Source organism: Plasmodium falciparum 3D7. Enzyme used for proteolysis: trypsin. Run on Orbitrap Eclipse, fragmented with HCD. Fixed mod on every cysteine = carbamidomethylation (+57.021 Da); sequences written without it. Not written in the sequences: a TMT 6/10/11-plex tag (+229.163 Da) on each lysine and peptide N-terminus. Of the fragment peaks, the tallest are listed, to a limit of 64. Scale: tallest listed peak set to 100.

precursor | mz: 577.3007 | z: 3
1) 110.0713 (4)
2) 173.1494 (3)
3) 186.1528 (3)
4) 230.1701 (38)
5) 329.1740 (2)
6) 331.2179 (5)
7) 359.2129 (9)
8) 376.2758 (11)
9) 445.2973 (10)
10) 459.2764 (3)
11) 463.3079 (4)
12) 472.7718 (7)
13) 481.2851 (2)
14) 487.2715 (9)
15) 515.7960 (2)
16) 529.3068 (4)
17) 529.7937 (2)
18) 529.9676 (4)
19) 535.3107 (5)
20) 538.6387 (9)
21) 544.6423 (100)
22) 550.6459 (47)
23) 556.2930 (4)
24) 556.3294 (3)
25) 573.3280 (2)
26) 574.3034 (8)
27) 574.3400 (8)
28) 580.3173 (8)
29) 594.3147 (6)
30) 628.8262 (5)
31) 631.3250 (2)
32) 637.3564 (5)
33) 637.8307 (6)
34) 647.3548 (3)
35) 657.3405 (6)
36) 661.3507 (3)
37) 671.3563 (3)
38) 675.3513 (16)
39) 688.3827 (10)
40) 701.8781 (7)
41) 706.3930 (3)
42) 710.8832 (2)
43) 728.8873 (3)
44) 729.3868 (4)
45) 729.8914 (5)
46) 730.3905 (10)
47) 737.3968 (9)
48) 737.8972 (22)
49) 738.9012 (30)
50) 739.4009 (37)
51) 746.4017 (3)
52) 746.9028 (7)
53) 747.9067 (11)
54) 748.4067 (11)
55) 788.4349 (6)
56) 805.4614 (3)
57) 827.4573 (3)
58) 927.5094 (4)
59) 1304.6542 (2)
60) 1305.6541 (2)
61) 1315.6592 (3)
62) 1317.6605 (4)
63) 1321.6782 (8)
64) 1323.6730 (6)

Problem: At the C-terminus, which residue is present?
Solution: Lysine (K).

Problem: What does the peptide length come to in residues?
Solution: 10 amino acid residues.

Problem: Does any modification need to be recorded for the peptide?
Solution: Yes, the peptide has phosphorylation on S9.

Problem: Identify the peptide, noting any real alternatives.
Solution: EQSTLRNES[Phospho]K
ID confidence: confident, 99%

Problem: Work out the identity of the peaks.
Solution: 230.1701 = cleaved tag, 331.2179 = a1, 359.2129 = b1, 376.2758 = y1, 445.2973 = y2-H3PO4, 459.2764 = a2, 472.7718 = b6^2, 487.2715 = b2, 529.7937 = b7^2, 544.6423 = prec-H3PO4^3, 556.2930 = b3-H2O, 573.3280 = y8-H3PO4^2, 574.3034 = b3, 574.3400 = y3-H3PO4, 594.3147 = b8^2, 628.8262 = b9-H3PO4^2, 637.3564 = y9-H3PO4^2, 647.3548 = a4, 657.3405 = b4-H2O, 675.3513 = b4, 688.3827 = y4-H3PO4, 788.4349 = b5, 927.5094 = b6-NH3

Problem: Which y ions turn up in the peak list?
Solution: y1.